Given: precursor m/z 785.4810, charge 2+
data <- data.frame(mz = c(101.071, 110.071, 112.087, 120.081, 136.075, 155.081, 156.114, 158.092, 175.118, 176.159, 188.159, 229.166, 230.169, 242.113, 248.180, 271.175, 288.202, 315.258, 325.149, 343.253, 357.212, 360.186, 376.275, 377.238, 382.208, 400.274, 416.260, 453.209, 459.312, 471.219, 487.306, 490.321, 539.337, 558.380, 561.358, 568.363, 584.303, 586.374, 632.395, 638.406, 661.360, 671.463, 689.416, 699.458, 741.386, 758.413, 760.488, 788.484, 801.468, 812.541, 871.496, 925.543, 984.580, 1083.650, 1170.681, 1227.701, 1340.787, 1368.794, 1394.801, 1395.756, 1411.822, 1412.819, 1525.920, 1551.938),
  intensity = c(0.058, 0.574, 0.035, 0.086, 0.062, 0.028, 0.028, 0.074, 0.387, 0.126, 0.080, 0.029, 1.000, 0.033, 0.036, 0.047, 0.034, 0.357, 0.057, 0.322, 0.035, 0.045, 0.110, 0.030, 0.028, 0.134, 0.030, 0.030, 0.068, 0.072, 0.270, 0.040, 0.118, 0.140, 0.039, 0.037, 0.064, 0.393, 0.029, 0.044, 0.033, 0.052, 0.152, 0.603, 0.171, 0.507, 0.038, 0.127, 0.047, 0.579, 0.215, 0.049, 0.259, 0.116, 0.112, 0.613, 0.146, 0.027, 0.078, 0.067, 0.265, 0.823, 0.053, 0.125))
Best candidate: [TMT6plex]-IGSVIIPGSTQLR
Confidence: very strong, 99%
Not ruled out: none in contention
PTMs: a TMT 6/10/11-plex tag on the N-terminus
Chemical formula: C67[13C]4H125N18[15N]O20
Matched intensity: 66%
Cleavages seen: 10 of 12
Source protein: medium-chain acyl-CoA ligase (NEMVEDRAFT_v1g182669, A7RW67)
Ions assigned: Imm-Q 101.071, Imm-R-NH3 112.087, internal PG 155.081, y1-NH3 158.092, y1 175.118, cleaved tag 230.169, internal PGS 242.113, y2-NH3 271.175, y2 288.202, a1 315.258, b1 343.253, internal GSVI 357.212, b2 400.274, y3 416.260, a3 459.312, internal PGSTQ 471.219, b3 487.306, a4 558.380, b4-H2O 568.363, internal PGSTQL 584.303, b4 586.374, y6 661.360, a5 671.463, b5 699.458, y7-NH3 741.386, y7 758.413, b6 812.541, y8 871.496, y9 984.580, y10 1083.650, y11 1170.681, y12 1227.701

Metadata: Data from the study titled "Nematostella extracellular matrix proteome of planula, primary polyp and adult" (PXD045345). Organism: Nematostella vectensis. Conditions of this sample: material: decellularized mesoglea (extracellular matrix). The enzyme used for digestion was trypsin. The peptides were measured on Q Exactive.